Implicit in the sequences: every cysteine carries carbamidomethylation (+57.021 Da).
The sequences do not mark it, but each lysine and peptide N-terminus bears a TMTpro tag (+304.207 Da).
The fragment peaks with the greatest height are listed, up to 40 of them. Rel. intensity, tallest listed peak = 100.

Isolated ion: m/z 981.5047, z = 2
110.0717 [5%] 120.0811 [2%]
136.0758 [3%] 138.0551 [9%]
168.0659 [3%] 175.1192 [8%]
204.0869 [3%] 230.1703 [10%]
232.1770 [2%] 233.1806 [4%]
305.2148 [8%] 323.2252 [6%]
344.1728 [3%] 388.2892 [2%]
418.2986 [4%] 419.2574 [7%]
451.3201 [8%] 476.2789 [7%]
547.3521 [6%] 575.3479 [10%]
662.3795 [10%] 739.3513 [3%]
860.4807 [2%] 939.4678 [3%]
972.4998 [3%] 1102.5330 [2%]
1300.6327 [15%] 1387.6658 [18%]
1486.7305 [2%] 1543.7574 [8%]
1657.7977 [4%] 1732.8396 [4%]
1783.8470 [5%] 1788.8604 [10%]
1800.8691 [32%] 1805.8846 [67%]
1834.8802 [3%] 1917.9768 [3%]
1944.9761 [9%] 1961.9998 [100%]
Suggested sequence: NGVSPTYTVSYQWR, probability 0.99
Mods: only the fixed ones | Calculated monoisotopic mass: 1960.9968 Da | Mass error: -1.0 ppm | Bond coverage: 8 of 13 | Protein: Nidogen-1 (NID1, A0A9F2R418) | Taxon: Python bivittatus | Measured neutral mass: 1960.995 Da
Interpreted peaks:
- precursor, 1961.9998
- y11, 1387.6658
- y10, 1300.6327
- b4, 662.3795
- b3, 575.3479
- y1, 175.1192
- y13, 1543.7574
- whole tag, 305.2148
- b1, 419.2574
- b2, 476.2789
- a3, 547.3521
- imm. Y, 136.0758
- precursor-H2O 2+, 972.4998
- y5, 739.3513
- y7, 939.4678
- y2-NH3, 344.1728
- y12, 1486.7305
- y8, 1102.5330
- b6, 860.4807

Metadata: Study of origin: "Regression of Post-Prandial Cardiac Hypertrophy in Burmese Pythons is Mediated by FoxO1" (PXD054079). Species: Python bivittatus. The sample: material: heart ventricle tissue; mixed: pooled feeding timepoints (TMT multiplex). Cleaved with trypsin. Spectra from Q Exactive HF-X. The peak lists were processed by MaxQuant, which moves fragments of known charge to their 1+ m/z.